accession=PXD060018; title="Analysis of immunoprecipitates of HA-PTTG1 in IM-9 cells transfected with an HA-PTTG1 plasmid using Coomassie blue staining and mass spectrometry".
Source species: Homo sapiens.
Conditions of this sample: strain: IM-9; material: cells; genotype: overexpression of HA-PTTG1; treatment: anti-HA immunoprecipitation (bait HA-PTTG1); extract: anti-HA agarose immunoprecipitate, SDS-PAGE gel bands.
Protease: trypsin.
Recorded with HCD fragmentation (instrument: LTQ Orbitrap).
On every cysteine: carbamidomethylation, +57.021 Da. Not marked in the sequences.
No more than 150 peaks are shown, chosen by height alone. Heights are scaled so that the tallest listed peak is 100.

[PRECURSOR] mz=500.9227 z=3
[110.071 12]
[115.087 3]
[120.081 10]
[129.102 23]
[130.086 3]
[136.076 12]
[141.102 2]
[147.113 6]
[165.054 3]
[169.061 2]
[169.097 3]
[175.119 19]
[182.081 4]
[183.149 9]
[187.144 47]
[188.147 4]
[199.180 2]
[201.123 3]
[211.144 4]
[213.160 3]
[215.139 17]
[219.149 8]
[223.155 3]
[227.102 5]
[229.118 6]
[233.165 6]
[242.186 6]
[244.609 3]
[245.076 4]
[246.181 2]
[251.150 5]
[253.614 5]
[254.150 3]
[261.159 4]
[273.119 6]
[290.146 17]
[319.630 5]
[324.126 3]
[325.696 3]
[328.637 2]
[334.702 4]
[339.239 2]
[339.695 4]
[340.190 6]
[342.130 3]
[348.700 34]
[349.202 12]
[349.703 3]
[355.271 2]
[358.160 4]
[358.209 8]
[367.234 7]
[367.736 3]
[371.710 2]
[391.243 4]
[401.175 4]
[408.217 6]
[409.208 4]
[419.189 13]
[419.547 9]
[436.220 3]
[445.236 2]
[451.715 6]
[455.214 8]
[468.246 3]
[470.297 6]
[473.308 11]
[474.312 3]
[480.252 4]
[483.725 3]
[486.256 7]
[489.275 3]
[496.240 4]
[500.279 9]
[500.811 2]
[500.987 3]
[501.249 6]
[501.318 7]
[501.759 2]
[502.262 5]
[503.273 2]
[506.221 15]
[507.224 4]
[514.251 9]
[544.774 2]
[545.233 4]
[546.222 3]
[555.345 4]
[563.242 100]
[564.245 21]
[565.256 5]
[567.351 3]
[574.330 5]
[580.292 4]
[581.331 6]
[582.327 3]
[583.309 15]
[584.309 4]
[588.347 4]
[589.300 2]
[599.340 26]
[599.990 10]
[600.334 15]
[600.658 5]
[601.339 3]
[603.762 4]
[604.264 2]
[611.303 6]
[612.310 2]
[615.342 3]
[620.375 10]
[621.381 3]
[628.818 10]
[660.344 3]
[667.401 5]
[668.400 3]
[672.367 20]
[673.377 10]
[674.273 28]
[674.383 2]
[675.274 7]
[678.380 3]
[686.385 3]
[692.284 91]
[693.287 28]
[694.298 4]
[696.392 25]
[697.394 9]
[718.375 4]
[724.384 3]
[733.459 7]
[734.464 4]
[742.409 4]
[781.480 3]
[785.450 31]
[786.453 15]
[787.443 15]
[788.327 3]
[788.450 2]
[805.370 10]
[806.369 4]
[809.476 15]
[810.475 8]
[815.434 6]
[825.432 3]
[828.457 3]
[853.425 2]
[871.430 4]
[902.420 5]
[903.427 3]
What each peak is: y1 at 175.119 | y2 at 290.146 | y3 at 419.189 | y4 at 506.221 | y4++ at 253.614 | y5 at 563.242 | y6 at 692.284 | y7 at 805.370 | y8 at 902.420 | y8++ at 451.715 | b2 at 242.186 | b3 at 355.271 | b4 at 470.297 | b5 at 599.340 | b6 at 696.392 | b6++ at 348.700 | b7 at 809.476 | y2-NH3 at 273.119 | y3-H2O at 401.175 | y4-H2O++ at 244.609 | y5-H2O at 545.233 | y6-H2O at 674.273 | b5-H2O at 581.331 | b6-H2O at 678.380 | b6-H2O++ at 339.695 | b6-NH3++ at 340.190 | a6 at 668.400 | a7 at 781.480 | int. PL-CO at 183.149 | int. ID-CO at 201.123 | int. PL at 211.144 | int. EP at 227.102 | int. ID at 229.118 | int. DE at 245.076 | int. DEP at 342.130 | int. IDE at 358.160 | int. IDEP at 455.214 | int. KIDE at 486.256 | b6++ isotope at 349.202 | b6++ 2nd isotope at 349.703 | y4 isotope at 507.224 | y5 isotope at 564.245 | y6-H2O isotope at 675.274 | y6 isotope at 693.287 | b6 isotope at 697.394 | y7 isotope at 806.369 | b7 isotope at 810.475 | y8 isotope at 903.427
Call: IKIDEPLEGSEDR (99%)
Precursor error: -0.3 ppm | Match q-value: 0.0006 | Protein: Heterogeneous nuclear ribonucleoprotein K (HNRNPK, P61978) | Location: 421-433 | Species: Homo sapiens | Cleavage: one end was not made by the enzyme